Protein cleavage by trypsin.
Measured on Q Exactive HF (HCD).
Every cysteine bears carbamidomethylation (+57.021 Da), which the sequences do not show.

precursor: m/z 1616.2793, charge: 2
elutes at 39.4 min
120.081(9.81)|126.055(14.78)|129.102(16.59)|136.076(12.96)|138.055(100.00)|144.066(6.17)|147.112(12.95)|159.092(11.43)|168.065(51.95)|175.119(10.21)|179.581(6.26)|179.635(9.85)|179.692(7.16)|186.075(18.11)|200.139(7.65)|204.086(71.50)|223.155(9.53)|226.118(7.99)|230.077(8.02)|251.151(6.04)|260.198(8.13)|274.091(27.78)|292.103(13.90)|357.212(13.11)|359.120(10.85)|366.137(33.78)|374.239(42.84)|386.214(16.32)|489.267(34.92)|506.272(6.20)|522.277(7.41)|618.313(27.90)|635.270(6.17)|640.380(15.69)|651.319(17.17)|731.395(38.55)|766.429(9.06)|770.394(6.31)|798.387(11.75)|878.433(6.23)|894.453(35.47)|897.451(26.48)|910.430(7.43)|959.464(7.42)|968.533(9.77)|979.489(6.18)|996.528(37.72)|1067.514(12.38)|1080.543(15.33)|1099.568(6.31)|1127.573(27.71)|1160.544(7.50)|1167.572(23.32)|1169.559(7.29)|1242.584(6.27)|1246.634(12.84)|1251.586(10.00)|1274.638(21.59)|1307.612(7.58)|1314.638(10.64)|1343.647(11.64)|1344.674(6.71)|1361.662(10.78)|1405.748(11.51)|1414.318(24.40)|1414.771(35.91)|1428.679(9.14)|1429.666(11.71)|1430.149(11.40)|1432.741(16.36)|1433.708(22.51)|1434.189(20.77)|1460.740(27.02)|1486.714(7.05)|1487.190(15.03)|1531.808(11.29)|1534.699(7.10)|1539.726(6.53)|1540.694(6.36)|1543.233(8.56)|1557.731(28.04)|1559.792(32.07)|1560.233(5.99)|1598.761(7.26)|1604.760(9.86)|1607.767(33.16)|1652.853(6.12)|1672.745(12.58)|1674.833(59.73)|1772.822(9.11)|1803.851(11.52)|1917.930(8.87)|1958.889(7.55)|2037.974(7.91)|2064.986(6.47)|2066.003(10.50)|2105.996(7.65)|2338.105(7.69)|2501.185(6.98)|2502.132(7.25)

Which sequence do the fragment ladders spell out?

The neutral mass calculated from the precursor m/z 1616.2793 and charge 2+ is 3230.544 Da.

Beginning at water plus a proton (19.018), read the y ions from the C-terminus:
y1 147.112: +128.094 = K
y2 260.198: +113.086 = L/I
y3 374.239: +114.041 = N
y4 489.267: +115.028 = D
y5 618.313: +129.046 = E
y6 731.395: +113.082 = L/I
y7 894.453: +163.058 = Y
y8 1080.543: +186.090 = W
y9 1167.572: +87.029 = S
y10 1314.638: +147.066 = F
y11 1428.679: +114.041 = N
y12 1557.731: +129.052 = E
y13 1672.745: +115.014 = D
From: last y ion; to: whole peptide (MH+); difference: 1558.81 = a gap of unknown composition

b ions read from the N-terminal end; the starting point is a proton (1.007):
b2 251.151: +250.144 = a gap (could be H + L/I, in either order)
b4 522.277: +271.126 = a gap (could be D + R, in either order)
b5 651.319: +129.042 = E
b6 798.387: +147.068 = F
b7 897.451: +99.064 = V
b8 996.528: +99.077 = V
b9 1127.573: +131.045 = M
b10 1274.638: +147.065 = F
b11 1361.662: +87.024 = S
b12 1460.740: +99.078 = V
b13 1559.792: +99.052 = V
b14 1674.833: +115.041 = D
b16 1917.930: +243.097 = a gap (could be D + Q, or E + N, or G + W, in either order)
b17 2064.986: +147.056 = F
b19 2338.105: +273.119 = a gap (could be C(+57.02) + L/I, or S + W, in either order)
b20 2501.185: +163.080 = Y

From these steps alone: {250.144}{271.126}EFVVMFSVVDENFSWYLEDNLK. Read L as L or I.

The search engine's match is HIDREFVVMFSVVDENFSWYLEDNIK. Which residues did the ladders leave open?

Gap 250.144 -> HI (250.143)
Gap 271.126 -> DR (271.128)
The whole peptide comes to 3230.538 Da, against 3230.544 measured.

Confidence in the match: 99%
Identified fragments: y1 = 147.11 | y2 = 260.20 | y3 = 374.24 | y4 = 489.27 | y5 = 618.31 | y6 = 731.40 | y7 = 894.45 | y8 = 1080.54 | y9 = 1167.57 | y10 = 1314.64 | y11 = 1428.68 | y12 = 1557.73 | y13 = 1672.75 | y23²⁺ = 1433.71 | b2 = 251.15 | b4 = 522.28 | b5 = 651.32 | b6 = 798.39 | b7 = 897.45 | b8 = 996.53 | b9 = 1127.57 | b10 = 1274.64 | b11 = 1361.66 | b12 = 1460.74 | b13 = 1559.79 | b14 = 1674.83 | b15 = 1803.85 | b16 = 1917.93 | b16²⁺ = 959.46 | b17 = 2064.99 | b19 = 2338.11 | b19²⁺ = 1169.56 | b20 = 2501.19 | b21²⁺ = 1307.61 | b23²⁺ = 1429.67 | b25²⁺ = 1543.23 | y1-H2O = 129.10 | y3-NH3 = 357.21 | y12-H2O = 1539.73 | y12-NH3 = 1540.69 | b8-NH3 = 979.49 | b11-H2O = 1343.65 | b18-H2O²⁺ = 1067.51 | b19-H2O²⁺ = 1160.54 | b20-NH3²⁺ = 1242.58 | b25-NH3²⁺ = 1534.70 | a2 = 223.16 | a6 = 770.39 | a8 = 968.53 | a9 = 1099.57 | a10 = 1246.63 | a12 = 1432.74 | a13 = 1531.81 | prec-NH3²⁺ = 1607.77 | int DN = 230.08 | int DEN = 359.12 | immonium F = 120.08 | immonium Y = 136.08 | immonium W = 159.09 | b17 13C = 2066.00